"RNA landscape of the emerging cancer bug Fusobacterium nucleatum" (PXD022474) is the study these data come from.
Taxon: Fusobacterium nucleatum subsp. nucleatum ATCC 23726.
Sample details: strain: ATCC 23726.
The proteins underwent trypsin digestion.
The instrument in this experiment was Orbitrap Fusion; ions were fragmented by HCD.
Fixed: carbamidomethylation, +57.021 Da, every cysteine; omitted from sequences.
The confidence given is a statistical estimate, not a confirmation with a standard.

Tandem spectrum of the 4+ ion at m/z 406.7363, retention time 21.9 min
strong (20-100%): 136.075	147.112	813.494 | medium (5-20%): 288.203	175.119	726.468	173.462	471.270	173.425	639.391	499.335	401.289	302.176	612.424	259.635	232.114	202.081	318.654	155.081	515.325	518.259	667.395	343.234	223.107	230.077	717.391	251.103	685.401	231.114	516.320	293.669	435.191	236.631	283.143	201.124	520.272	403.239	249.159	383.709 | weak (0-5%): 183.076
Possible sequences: {"KKYDLYSNIRPVK": "99%"}
Modifications: none
Mass error: +1.0 ppm
Bonds covered: 6 of 12
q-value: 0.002
From protein: Putative isocitrate dehydrogenase, NAD-dependent (icd, D5RBR5)
Location: 86-98
Protein's organism: Fusobacterium nucleatum
Precursor neutral mass: 1622.916 Da
Fragment annotation: 136.075: imm Y, 147.112: y1, 202.081: int. SN, 223.107: int. YS-CO, 251.103: int. YS, 259.635: b4-NH3(2+), 343.234: y3, 403.239: b3-NH3, 471.270: int. SNIR, 499.335: y4, 518.259: b4-NH3, 612.424: y5, 726.468: y6, 813.494: y7